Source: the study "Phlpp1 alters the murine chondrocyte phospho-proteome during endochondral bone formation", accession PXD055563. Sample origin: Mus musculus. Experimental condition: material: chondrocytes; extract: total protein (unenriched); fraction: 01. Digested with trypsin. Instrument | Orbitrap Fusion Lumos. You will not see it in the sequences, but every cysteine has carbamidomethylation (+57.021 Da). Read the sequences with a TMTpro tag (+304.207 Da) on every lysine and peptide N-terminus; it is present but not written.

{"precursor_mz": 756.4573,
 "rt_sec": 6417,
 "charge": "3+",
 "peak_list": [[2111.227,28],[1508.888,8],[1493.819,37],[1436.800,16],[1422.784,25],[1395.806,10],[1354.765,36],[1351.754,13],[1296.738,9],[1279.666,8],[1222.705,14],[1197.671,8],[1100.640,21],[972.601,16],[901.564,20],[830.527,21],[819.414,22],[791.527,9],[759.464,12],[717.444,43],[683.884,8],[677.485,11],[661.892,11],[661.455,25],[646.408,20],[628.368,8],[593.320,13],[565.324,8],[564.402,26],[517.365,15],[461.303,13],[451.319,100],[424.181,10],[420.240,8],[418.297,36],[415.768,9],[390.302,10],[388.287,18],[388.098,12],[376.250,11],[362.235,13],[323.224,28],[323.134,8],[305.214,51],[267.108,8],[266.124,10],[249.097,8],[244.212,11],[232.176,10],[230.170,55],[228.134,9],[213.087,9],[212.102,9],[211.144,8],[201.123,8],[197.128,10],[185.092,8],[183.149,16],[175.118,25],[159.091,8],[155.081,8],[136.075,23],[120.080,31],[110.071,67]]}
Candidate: GVQGIIVVNTEGIPIK with a sodium ion in place of a proton (+21.982 Da) (unlocalised) (fairly high, 90%)
Protein: Dynein light chain roadblock-type 1 (Dynlrb1, P62627)
Residues: 16-31
Organism: Mus musculus
Fragment matches: cleaved tag = 305.214 | b1 = 362.235 | y1 = 451.319 | b2 = 461.303 | y2 = 564.402 | b4-H2O = 628.368 | y3 = 661.455 | b5 = 759.464 | y8 = 1197.671 | y9 = 1296.738 | y10 = 1395.806 | b11 = 1436.800 | b12 = 1493.819 | y11 = 1508.888